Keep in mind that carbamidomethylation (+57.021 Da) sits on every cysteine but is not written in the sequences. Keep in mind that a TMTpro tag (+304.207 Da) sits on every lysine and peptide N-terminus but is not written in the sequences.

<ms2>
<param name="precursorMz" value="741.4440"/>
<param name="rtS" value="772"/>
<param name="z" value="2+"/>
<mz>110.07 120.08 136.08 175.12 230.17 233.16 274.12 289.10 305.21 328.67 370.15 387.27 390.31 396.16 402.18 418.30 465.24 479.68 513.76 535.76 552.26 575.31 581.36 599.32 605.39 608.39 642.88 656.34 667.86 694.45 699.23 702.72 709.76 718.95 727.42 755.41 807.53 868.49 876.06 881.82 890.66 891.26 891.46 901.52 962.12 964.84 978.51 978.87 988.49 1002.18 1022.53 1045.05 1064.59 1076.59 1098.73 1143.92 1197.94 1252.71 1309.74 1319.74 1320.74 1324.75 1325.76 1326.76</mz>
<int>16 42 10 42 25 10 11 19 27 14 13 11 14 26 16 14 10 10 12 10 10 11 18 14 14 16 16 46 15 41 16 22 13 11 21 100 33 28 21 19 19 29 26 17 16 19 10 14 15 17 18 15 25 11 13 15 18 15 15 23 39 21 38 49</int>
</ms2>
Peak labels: Y immonium 136.08; y1 175.12; intact tag 305.21; y3 387.27; a1 390.31; b1 418.30; b2 581.36; b3 694.45; b4 807.53; y7 901.52; y8 1064.59
ID: IYLICQIVR (prob. 0.98)
Modifications: only the fixed ones | Formula: C62[13C]7H117N15[15N]2O16S | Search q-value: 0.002 | Species: Homo sapiens | Order not fixed by the main ion series: C5-Q6, I7-V8

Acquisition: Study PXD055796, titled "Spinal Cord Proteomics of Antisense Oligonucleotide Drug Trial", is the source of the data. Sample organism: Homo sapiens. Sample details: run type: fraction series; material: spinal cord tissue; extract: high-pH reversed-phase peptide fraction; fraction: 43. The proteins underwent trypsin digestion. Instrument: Orbitrap Astral; fragmentation: HCD.